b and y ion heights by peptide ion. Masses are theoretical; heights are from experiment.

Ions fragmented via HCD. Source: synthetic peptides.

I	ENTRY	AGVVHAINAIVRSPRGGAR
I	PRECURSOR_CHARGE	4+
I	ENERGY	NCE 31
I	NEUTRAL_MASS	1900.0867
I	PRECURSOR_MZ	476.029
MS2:
[129.066,0.02] [b2], [175.119,0.03] [y1], [228.134,0.20] [b3], [327.203,0.02] [b4], [360.199,0.01] [y4], [418.578,0.02] [y12^3],
[456.272,0.14] [y13^3], [464.262,0.04] [b5], [479.951,0.67] [y14^3], [525.638,1.00] [y15^3], [535.299,0.02] [b6], [558.661,0.37] [y16^3],
[591.683,0.04] [y17^3], [610.690,0.06] [y18^3], [627.363,0.01] [y12^2], [683.905,0.02] [y13^2], [719.423,0.03] [y14^2]

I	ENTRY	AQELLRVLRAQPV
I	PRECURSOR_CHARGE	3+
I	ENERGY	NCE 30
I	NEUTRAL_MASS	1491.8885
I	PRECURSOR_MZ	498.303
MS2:
[200.103,0.13] [b2], [329.146,0.02] [b3], [469.798,0.02] [y8^2], [526.340,0.05] [y9^2], [570.336,0.01] [y5], [575.856,0.03] [b10^2],
[582.882,0.14] [y10^2], [639.886,0.03] [b11^2], [647.404,1.00] [y11^2], [683.420,0.02] [y6], [711.433,0.15] [y12^2]

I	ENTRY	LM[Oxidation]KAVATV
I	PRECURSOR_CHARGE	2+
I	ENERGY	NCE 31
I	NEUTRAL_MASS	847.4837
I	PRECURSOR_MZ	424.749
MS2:
[118.086,0.93] [y1], [219.134,1.00] [y2], [261.127,0.22] [b2], [280.167,0.03] [b5^2], [290.171,0.02] [y3], [294.689,0.04] [y6^2],
[315.686,0.02] [b6^2], [366.210,0.09] [b7^2], [389.222,0.12] [b3], [460.259,0.34] [b4], [559.327,0.26] [b5], [588.372,0.26] [y6],
[630.364,0.30] [b6], [731.412,0.13] [b7], [735.407,0.16] [y7]

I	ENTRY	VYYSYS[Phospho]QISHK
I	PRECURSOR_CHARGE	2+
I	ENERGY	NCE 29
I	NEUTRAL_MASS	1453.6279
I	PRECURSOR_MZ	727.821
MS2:
[147.113,0.11] [y1], [263.139,1.00] [b2], [284.172,0.12] [y2], [371.204,0.40] [y3], [426.202,0.16] [b3], [471.708,0.04] [y7^2],
[484.288,0.12] [y4], [513.234,0.06] [b4], [515.224,0.09] [y8^2], [596.755,0.44] [y9^2], [612.346,0.10] [y5], [678.287,0.19] [y10^2],
[779.345,0.17] [y6], [942.408,0.10] [y7], [1029.440,0.40] [y8], [1192.503,0.41] [y9], [1355.567,0.06] [y10]

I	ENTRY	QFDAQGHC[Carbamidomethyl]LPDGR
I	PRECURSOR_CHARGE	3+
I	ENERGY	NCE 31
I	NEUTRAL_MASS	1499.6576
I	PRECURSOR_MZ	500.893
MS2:
[175.119,0.05] [y1], [222.614,0.14] [y4^2], [232.140,0.72] [y2], [276.134,0.01] [b2], [347.167,0.21] [y3], [427.701,0.17] [y7^2],
[444.220,1.00] [y4], [456.211,0.29] [y8^2], [462.198,0.02] [b4], [520.241,0.15] [y9^2], [555.759,0.29] [y10^2], [557.304,0.21] [y5],
[613.273,0.55] [y11^2], [686.807,0.10] [y12^2], [717.335,0.41] [y6], [784.337,0.02] [b7], [854.394,0.05] [y7], [911.415,0.10] [y8]

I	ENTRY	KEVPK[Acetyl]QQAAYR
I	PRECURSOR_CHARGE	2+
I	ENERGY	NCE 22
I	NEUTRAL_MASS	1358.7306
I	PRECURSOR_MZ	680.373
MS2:
[175.119,0.05] [y1], [258.145,0.07] [b2], [338.182,0.03] [y2], [357.213,0.79] [b3], [409.219,0.02] [y3], [480.257,0.03] [y4],
[502.270,0.44] [y8^2], [551.804,0.29] [y9^2], [608.315,0.05] [y5], [616.325,0.12] [y10^2], [624.372,0.03] [b5], [736.374,0.05] [y6],
[752.430,0.03] [b6], [880.489,0.02] [b7], [906.479,0.03] [y7], [1003.532,1.00] [y8], [1022.563,0.02] [b9], [1102.600,0.18] [y9],
[1185.626,0.03] [b10], [1231.643,0.14] [y10]

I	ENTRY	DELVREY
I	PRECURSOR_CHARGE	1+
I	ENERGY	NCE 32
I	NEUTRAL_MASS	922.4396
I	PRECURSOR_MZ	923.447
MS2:
[182.081,0.06] [y1], [245.077,0.47] [b2], [358.161,0.65] [b3], [457.229,0.09] [b4], [467.225,0.09] [y3], [566.293,0.07] [y4],
[613.330,0.27] [b5], [679.377,0.38] [y5], [742.373,0.19] [b6], [808.420,1.00] [y6]

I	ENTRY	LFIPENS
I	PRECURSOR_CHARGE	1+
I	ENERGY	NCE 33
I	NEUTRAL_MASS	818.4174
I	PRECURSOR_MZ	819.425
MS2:
[106.050,0.02] [y1], [220.093,0.20] [y2], [261.160,0.28] [b2], [349.135,0.07] [y3], [374.244,0.03] [b3], [446.188,1.00] [y4],
[559.272,0.06] [y5]

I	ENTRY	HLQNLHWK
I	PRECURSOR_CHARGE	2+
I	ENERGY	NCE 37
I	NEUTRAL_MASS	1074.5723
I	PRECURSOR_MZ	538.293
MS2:
[147.113,0.65] [y1], [251.150,0.99] [b2], [333.192,0.52] [y2], [372.201,0.37] [b6^2], [470.251,0.34] [y3], [493.252,0.54] [b4],
[606.336,1.00] [b5], [743.395,0.51] [b6], [825.437,0.30] [y6], [938.521,0.32] [y7]

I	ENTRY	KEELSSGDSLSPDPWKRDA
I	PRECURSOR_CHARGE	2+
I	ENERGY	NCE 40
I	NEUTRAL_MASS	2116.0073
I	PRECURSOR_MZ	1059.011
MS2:
[258.145,0.05] [b2], [361.183,0.06] [y3], [387.187,0.06] [b3], [489.278,0.04] [y4], [500.271,0.03] [b4], [587.304,0.01] [b5],
[675.357,0.02] [y5], [772.410,1.00] [y6], [846.384,0.02] [b8], [984.490,0.04] [y8], [1071.522,0.04] [y9], [1184.606,0.01] [y10],
[1271.638,0.04] [y11]

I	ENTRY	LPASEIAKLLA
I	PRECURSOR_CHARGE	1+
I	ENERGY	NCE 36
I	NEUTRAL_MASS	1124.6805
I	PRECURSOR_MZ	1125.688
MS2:
[203.139,0.03] [y2], [211.144,0.21] [b2], [282.181,0.21] [b3], [369.213,0.17] [b4], [444.318,0.08] [y4], [498.256,1.00] [b5],
[611.340,0.26] [b6], [682.377,0.18] [b7], [810.472,0.19] [b8], [923.556,0.19] [b9]

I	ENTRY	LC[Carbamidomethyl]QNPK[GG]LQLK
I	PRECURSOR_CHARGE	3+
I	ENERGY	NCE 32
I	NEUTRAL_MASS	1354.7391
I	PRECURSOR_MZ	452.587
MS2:
[147.113,0.48] [y1], [260.197,0.55] [y2], [274.122,0.46] [b2], [388.255,0.22] [y3], [402.181,0.16] [b3], [420.769,1.00] [y6^2],
[477.790,0.03] [y7^2], [501.340,0.97] [y4], [516.224,0.30] [b4], [621.835,0.15] [y9^2], [743.477,0.16] [y5], [840.530,0.57] [y6],
[855.414,0.04] [b6], [954.573,0.17] [y7]

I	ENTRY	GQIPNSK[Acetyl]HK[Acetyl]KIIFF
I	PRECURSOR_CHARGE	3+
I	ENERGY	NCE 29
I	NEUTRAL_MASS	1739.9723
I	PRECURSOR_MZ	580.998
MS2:
[166.086,0.08] [y1], [186.087,0.81] [b2], [299.171,0.09] [b3], [313.155,0.14] [y2], [426.239,0.02] [y3], [616.364,0.02] [y9^2],
[673.385,0.04] [y10^2], [714.920,0.03] [b12^2], [721.911,1.00] [y11^2], [778.453,0.22] [y12^2], [788.454,0.02] [b13^2], [974.582,0.02] [y7]